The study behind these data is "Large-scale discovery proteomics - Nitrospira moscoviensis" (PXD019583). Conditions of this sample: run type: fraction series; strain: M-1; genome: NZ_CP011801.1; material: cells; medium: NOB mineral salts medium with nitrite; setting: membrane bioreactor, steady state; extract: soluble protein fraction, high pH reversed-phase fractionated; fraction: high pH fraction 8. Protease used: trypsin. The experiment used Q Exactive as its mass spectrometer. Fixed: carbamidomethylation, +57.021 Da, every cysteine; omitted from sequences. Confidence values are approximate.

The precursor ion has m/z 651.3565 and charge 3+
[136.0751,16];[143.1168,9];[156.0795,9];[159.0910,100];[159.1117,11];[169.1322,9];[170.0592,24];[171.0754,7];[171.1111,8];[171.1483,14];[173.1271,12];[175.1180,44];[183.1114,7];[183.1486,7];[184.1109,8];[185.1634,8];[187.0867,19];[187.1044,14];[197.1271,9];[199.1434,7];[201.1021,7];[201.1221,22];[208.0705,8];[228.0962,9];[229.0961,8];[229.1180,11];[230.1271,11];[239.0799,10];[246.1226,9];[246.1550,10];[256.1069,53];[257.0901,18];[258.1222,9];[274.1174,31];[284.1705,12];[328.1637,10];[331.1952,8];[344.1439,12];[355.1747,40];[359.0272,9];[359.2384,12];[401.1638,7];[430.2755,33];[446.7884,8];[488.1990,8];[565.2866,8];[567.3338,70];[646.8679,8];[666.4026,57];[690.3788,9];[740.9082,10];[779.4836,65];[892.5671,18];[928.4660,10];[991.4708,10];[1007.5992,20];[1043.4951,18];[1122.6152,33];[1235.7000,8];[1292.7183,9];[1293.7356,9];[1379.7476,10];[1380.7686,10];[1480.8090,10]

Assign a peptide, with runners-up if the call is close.
WSVVTSGLDDILVHALAR
Match confidence: 0.99

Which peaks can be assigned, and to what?
y1 at 175.1180; y2 at 246.1550; y3 at 359.2384; y4 at 430.2755; y5 at 567.3338; y5++ at 284.1705; y6 at 666.4026; y7 at 779.4836; y8 at 892.5671; y8++ at 446.7884; y9 at 1007.5992; y10 at 1122.6152; y11 at 1235.7000; y12 at 1292.7183; y12++ at 646.8679; y13 at 1379.7476; y13++ at 690.3788; y14 at 1480.8090; y14++ at 740.9082; b2 at 274.1174; b2-H2O at 256.1069; b3-H2O at 355.1747; a2 at 246.1226; int. GL-CO at 143.1168; int. GL at 171.1111; int. VV-CO at 171.1483; int. VT-CO at 173.1271; int. VT-H2O at 183.1114; int. VV at 199.1434; int. VT at 201.1221; int. LD at 229.1180; int. LDD at 344.1439; int. GLDD at 401.1638; imm(W) at 159.0910